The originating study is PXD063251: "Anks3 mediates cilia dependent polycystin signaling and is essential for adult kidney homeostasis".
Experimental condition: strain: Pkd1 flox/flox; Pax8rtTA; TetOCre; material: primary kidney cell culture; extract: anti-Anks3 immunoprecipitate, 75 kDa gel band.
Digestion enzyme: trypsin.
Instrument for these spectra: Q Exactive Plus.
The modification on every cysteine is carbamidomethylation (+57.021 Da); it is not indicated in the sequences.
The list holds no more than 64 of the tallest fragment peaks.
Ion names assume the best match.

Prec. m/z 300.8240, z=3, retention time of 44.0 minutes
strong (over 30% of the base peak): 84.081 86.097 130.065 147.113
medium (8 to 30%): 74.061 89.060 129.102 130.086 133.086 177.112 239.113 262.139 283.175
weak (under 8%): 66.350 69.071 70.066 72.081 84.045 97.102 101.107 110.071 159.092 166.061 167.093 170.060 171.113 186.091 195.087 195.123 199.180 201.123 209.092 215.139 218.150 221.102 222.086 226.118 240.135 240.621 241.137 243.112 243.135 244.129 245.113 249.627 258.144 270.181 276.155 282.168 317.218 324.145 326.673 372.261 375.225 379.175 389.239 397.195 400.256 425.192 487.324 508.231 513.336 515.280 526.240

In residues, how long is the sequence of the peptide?
It has 7 residues.

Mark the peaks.
147.113 is y1, 74.061 is y1(2+), 262.139 is y2, 375.225 is y3, 239.113 is b2, 425.192 is b3, 526.240 is b4, 129.102 is y1-H2O, 130.086 is y1-NH3, 244.129 is y2-H2O, 245.113 is y2-NH3, 221.102 is b2-H2O, 508.231 is b4-H2O, 397.195 is a3, 215.139 is internal-TL, 324.145 is internal-HW, 84.081 is K-NH3 immonium, 86.097 is L/I immonium, 101.107 is K immonium, 110.071 is H immonium, 159.092 is W immonium

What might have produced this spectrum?
THWTLDK
Confidence in the match: confident
Not ruled out: -

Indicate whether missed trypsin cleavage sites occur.
None.

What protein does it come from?
Fermitin family homolog 1 (Fermt1, P59113), residues 73 to 79 (not unique: other genes encoding it, 2).